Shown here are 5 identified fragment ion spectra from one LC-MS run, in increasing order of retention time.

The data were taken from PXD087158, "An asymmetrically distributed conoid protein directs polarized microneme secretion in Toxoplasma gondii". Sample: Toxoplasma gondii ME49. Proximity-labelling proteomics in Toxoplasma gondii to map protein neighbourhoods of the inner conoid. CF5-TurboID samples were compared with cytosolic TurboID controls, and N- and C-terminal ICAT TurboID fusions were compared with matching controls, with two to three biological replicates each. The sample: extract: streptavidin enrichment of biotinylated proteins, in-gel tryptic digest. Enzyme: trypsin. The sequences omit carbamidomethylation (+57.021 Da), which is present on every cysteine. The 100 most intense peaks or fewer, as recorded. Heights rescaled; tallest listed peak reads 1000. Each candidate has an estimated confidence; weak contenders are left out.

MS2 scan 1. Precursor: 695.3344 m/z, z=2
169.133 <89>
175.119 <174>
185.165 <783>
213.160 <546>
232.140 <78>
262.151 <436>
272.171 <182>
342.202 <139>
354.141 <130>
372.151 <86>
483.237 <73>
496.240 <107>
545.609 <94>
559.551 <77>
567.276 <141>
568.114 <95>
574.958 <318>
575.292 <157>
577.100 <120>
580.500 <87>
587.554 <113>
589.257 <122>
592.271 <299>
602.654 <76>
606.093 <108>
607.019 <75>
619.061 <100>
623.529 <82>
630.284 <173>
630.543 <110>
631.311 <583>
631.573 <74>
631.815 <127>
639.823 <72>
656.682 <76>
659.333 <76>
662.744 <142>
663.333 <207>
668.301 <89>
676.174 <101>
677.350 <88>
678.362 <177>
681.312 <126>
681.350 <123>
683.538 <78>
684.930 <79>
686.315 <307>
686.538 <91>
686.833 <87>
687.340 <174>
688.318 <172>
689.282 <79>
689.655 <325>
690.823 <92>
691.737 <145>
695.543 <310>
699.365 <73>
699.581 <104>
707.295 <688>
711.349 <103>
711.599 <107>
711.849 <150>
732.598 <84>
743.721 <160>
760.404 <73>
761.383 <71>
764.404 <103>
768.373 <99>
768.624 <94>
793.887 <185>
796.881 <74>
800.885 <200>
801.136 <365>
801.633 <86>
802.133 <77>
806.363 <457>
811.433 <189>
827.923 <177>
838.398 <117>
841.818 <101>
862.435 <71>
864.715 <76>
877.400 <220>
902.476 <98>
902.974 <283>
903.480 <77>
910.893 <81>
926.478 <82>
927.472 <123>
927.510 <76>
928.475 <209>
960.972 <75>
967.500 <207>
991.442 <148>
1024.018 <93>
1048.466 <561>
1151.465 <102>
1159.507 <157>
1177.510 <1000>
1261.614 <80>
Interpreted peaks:
* 1177.510 = y11
* 185.165 = a2
* 707.295 = y6
* 1048.466 = y10
* 213.160 = b2
* 806.363 = y7
* 262.151 = y2
* 592.271 = y5
* 877.400 = y8
* 175.119 = y1
* 630.284 = y12-NH3++
* 1159.507 = y11-H2O
* 991.442 = y9
* 567.276 = b6-NH3
* 342.202 = b3
* 589.257 = y11++
* 496.240 = b5-NH3
* 372.151 = int. EGNA
* 689.282 = y6-H2O
Possible peptides:
1) LVEGNAVDTNN(deam)SR (confidence 95%)

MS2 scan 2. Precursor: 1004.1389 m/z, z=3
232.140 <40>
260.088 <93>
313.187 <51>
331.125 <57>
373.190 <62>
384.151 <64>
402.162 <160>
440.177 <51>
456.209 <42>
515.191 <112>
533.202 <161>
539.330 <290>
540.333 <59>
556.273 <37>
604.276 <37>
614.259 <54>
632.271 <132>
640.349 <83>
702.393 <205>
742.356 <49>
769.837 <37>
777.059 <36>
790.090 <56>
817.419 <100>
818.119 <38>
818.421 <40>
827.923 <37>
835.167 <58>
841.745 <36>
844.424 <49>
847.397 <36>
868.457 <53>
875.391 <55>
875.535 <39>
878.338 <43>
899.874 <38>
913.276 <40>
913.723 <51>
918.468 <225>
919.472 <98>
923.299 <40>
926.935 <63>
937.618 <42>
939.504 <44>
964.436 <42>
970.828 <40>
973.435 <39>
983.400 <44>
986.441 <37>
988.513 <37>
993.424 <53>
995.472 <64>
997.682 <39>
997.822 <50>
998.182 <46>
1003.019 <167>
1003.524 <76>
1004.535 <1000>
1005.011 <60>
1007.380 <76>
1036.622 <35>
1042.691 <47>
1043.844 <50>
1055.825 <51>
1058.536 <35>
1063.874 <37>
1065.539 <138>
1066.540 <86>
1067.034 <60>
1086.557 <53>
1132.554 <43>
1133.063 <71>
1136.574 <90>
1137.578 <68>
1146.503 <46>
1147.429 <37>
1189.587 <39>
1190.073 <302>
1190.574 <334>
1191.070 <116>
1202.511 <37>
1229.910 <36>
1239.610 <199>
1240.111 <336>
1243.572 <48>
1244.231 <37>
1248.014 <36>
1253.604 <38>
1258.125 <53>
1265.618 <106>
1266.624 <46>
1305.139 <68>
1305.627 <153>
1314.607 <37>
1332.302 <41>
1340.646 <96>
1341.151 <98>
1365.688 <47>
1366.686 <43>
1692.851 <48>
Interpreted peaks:
* 1240.111 = y22++ 13C
* 1190.574 = y21++ 13C
* 1190.073 = y21++
* 539.330 = y5
* 918.468 = y8
* 702.393 = y6
* 1239.610 = y22++
* 533.202 = b6
* 402.162 = b5
* 1065.539 = y9
* 632.271 = b7
* 1191.070 = y21++ 13C2
* 515.191 = b6-H2O
* 1265.618 = y11
* 817.419 = y7
* 919.472 = y8 13C
* 1341.151 = y24++ 13C
* 1340.646 = y24++
* 260.088 = b3
* 1136.574 = y10
* 1066.540 = y9 13C
* 640.349 = int. PSKPMV
* 1007.380 = b10
* 1133.063 = y20++ 13C
* 1137.578 = y10 13C
* 384.151 = b5-H2O
* 373.190 = int. AAMV
* 540.333 = y5 13C
* 331.125 = b4
* 614.259 = b7-H2O
* 313.187 = int. PSK
* 1146.503 = b22-NH3++
* 1266.624 = y11 13C
* 1132.554 = y20++
* 878.338 = b9
* 964.436 = b19-H2O++
* 232.140 = y2
* 818.421 = y7 13C
* 973.435 = b19++
* 604.276 = a7
Possible peptides:
1) SGDAAMVN(deam)MEPSKPMVVEAFTDYPPLGR (confidence 95%)

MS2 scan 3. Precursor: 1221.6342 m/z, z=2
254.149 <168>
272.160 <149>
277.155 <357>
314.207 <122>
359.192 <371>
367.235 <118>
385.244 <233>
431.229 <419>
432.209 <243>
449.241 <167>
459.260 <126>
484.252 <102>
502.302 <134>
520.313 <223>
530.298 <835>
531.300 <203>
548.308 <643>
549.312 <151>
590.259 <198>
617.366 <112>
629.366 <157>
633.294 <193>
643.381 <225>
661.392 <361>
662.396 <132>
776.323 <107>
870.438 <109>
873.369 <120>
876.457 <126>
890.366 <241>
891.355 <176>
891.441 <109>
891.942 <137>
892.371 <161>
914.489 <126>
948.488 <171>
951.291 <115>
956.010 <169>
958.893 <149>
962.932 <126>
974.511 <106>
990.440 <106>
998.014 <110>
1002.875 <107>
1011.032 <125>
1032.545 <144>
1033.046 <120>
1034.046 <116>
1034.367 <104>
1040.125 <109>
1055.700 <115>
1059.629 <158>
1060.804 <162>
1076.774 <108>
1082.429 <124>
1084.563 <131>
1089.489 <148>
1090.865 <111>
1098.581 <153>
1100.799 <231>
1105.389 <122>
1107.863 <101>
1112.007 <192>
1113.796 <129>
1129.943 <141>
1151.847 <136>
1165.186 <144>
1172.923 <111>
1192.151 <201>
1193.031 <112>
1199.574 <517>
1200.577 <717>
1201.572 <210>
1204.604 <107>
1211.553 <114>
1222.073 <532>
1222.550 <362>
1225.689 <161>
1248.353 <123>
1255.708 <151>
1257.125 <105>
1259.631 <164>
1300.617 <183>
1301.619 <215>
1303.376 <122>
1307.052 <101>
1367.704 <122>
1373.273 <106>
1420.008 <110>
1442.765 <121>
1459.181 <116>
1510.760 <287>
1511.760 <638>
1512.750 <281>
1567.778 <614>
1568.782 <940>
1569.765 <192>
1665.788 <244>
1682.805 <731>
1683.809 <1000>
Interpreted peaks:
* 1683.809 = y16 13C
* 1568.782 = y15 13C
* 530.298 = b5-H2O
* 1682.805 = y16
* 1200.577 = y11 13C
* 548.308 = b5
* 1567.778 = y15
* 1199.574 = y11
* 431.229 = b4-H2O
* 359.192 = y3
* 661.392 = b6
* 277.155 = b2
* 1510.760 = y14
* 1665.788 = y16-NH3
* 890.366 = y8
* 385.244 = int. LATV
* 643.381 = b6-H2O
* 520.313 = a5
* 1301.619 = y12 13C
* 1201.572 = y11 13C2
* 531.300 = b5-H2O 13C
* 590.259 = y5
* 1300.617 = y12
* 254.149 = int. ATV-H2O
* 449.241 = b4
* 1225.689 = b12-H2O
* 549.312 = b5 13C
* 272.160 = int. ATV
* 891.942 = y17++ 13C
* 662.396 = b6 13C
* 914.489 = b9-H2O
* 314.207 = int. TVI
* 891.441 = y17++
* 776.323 = y7
Possible peptides:
1) YLATVIVN(deam)GPLTPLVNADACPDK (confidence 99%)

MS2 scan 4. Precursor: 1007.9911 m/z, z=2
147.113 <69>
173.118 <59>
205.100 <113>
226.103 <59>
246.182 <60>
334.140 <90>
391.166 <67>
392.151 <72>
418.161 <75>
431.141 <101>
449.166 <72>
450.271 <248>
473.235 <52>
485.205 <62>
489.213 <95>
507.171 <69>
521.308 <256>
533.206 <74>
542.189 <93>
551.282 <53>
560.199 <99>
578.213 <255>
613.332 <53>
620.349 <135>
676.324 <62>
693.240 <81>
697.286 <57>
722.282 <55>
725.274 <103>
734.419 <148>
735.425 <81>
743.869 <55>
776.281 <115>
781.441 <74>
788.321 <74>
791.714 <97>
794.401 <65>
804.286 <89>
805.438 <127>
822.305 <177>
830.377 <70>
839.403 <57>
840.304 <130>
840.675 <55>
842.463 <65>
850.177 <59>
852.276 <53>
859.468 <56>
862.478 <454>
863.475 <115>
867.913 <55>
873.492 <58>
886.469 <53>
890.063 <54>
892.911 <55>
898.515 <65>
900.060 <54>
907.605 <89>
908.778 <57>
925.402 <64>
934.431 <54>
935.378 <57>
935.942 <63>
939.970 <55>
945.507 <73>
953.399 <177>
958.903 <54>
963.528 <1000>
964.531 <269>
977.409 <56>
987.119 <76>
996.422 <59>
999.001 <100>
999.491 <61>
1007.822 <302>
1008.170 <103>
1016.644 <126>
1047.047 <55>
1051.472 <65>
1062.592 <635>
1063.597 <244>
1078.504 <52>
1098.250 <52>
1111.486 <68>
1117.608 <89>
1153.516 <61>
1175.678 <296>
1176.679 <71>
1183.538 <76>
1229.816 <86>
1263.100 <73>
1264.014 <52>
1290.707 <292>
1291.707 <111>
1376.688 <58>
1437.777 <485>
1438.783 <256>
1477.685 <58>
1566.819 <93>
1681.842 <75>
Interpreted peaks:
* 963.528 = y10
* 1062.592 = y11
* 1437.777 = y14
* 862.478 = y9
* 1175.678 = y12
* 1290.707 = y13
* 964.531 = y10 13C
* 1438.783 = y14 13C
* 521.308 = y5
* 578.213 = b5
* 450.271 = y4
* 1063.597 = y11 13C
* 953.399 = b8
* 734.419 = y7
* 840.304 = b7
* 863.475 = y9 13C
* 205.100 = b2
* 1291.707 = y13 13C
* 725.274 = b6
* 431.141 = int. GEN(deam)E
* 560.199 = b5-H2O
* 1566.819 = y15
* 334.140 = b3
* 735.425 = y7 13C
* 1681.842 = y16
* 945.507 = y10-H2O
* 449.166 = b4
* 1176.679 = y12 13C
* 147.113 = y1
* 507.171 = int. N(deam)EFD
* 1153.516 = b10
* 246.182 = y2
* 697.286 = a6
* 935.378 = b8-H2O
Possible peptides:
1) FGEN(deam)EFDLVTGANVAGFVK (confidence 99%)

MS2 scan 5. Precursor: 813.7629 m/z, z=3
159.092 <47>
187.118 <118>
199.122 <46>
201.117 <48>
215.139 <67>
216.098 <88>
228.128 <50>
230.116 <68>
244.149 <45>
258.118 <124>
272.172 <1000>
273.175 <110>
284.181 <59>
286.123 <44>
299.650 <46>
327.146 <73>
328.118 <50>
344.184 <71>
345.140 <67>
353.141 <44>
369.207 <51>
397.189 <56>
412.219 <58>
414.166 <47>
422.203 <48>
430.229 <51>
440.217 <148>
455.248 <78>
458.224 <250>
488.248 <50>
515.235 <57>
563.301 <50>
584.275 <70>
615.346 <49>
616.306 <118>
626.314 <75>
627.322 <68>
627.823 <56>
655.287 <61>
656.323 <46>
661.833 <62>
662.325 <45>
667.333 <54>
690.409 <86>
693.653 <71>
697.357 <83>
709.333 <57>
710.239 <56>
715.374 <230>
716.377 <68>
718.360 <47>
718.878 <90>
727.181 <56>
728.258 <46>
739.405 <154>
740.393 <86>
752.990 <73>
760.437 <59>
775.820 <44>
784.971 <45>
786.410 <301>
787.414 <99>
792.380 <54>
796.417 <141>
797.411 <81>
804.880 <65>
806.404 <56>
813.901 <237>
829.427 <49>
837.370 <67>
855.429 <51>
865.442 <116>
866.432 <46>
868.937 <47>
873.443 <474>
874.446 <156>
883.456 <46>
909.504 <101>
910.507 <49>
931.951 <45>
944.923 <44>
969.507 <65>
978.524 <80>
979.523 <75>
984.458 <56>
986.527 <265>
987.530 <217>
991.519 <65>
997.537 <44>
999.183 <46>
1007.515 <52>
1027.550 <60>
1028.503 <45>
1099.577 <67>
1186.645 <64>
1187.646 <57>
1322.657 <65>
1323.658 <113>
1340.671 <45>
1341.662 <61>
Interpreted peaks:
* 272.172 = y2
* 873.443 = y8
* 786.410 = y7
* 986.527 = y9
* 458.224 = b5
* 715.374 = y6
* 987.530 = y9 13C
* 874.446 = y8 13C
* 739.405 = b8
* 440.217 = b5-H2O
* 796.417 = b9
* 616.306 = y5
* 273.175 = y2 13C
* 909.504 = b10
* 787.414 = y7 13C
* 216.098 = int. SQ
* 697.357 = y6-H2O
* 978.524 = b11-H2O
* 626.314 = b7
* 979.523 = b11-H2O 13C
* 716.377 = y6 13C
* 230.116 = a3
* 345.140 = b4
* 969.507 = y9-NH3
* 1322.657 = b14-H2O
* 1186.645 = y11
* 1187.646 = y11 13C
* 855.429 = y8-H2O
* 430.229 = a5
* 488.248 = y4
* 328.118 = b4-NH3
* 910.507 = b10 13C
* 299.650 = y5-H2O++
* 1340.671 = b14
Possible peptides:
1) Q(deam)GASLPALGLSQESILSAVQTDPR (confidence 95%)